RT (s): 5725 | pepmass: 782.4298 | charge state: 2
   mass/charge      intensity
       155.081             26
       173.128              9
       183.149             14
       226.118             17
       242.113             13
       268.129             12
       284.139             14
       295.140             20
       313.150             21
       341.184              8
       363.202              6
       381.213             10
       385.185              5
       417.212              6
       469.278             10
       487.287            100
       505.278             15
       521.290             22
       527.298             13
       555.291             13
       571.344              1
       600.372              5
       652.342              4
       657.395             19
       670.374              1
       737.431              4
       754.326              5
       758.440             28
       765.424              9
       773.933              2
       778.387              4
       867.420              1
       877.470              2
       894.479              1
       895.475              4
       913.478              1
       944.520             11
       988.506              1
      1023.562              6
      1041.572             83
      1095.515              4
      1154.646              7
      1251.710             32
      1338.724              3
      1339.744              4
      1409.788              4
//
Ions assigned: y5 (487.287), y6 +L (600.372), y7 +G (657.395), y8 +T (758.440), y9 +W (944.520), y10 +P (1041.572), y10++ (521.290), y11 +L (1154.646), y12 +P (1251.710), y14 +AS (1409.788), b2 +GP (155.081), b3 +A (226.118), b4 +S (313.150), y5-H2O (469.278), y10-H2O (1023.562), b4-H2O (295.140), b6-H2O (505.278), int(PGS) (242.113), int(PW) (284.139), int(PGSV) (341.184), int(PWT) (385.185), int(PWTGL) (555.291), int(PLPWTG) (652.342)
Top candidate: GPASPLPWTGLPGSVK, probability 0.99
Elemental formula: C73H114N18O20
Calculated monoisotopic mass: 1562.8457 Da
Precursor mass error: -0.4 ppm
Intensity explained: 80%
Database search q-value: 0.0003
Protein match: Fish-egg lectin isoform X1 (fel, A0ABM3F1X3)
Neutral mass: 1562.845 Da
Order not shown by the fragments: G1-P2, P12-K16

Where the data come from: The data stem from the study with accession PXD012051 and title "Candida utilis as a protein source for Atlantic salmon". Sample origin: Salmo salar. Sample conditions: material: blood plasma. Digestion of the proteins employed trypsin. MS/MS acquired on Q Exactive.